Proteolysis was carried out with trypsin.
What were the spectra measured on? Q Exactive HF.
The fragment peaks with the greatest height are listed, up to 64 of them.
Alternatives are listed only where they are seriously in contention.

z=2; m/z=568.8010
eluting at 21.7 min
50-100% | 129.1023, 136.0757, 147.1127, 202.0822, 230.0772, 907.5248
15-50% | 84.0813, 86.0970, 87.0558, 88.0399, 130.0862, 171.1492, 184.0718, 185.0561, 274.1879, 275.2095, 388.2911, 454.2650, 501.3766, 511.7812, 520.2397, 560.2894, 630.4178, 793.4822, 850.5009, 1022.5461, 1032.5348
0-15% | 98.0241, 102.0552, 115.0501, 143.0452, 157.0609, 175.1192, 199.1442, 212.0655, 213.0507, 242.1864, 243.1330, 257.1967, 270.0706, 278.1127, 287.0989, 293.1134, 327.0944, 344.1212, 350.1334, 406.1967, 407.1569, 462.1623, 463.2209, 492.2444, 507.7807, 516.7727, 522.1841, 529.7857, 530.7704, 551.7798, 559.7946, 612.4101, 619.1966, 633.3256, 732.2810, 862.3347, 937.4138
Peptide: NDGGYEIIKK
P(correct): 0.99
Alternative assignments: -
Mods: none
Elemental formula: C50H81N13O17
Error: +0.1 ppm
Explained intensity: 82%
Bond coverage: 9 of 9
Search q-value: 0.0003
Observed mass: 1135.587 Da
Order not shown by the fragments: none
Matched peaks: y1 (147.1127), y2 (275.2095), y3 (388.2911), y4 (501.3766), y5 (630.4178), y6 (793.4822), y7 (850.5009), y8 (907.5248), y8^2 (454.2650), y9 (1022.5461), y9^2 (511.7812), b2 (230.0772), b3 (287.0989), b4 (344.1212), y1-H2O (129.1023), y1-NH3 (130.0862), y2-H2O (257.1967), y5-H2O (612.4101), b2-H2O (212.0655), b2-NH3 (213.0507), b3-NH3 (270.0706), b4-NH3 (327.0944), b6-NH3 (619.1966), b7-NH3 (732.2810), a1 (87.0558), a2 (202.0822), precursor-H2O^2 (559.7946), precursor-NH3^2 (560.2894), internal GG (115.0501), internal IK (242.1864), internal EI (243.1330), internal GGY (278.1127), internal YE (293.1134), internal GYE (350.1334), internal YEI (406.1967), internal GGYE (407.1569), internal GYEI (463.2209), imm(K-NH3) (84.0813), imm(L/I) (86.0970), imm(D) (88.0399), imm(E) (102.0552), imm(Y) (136.0757)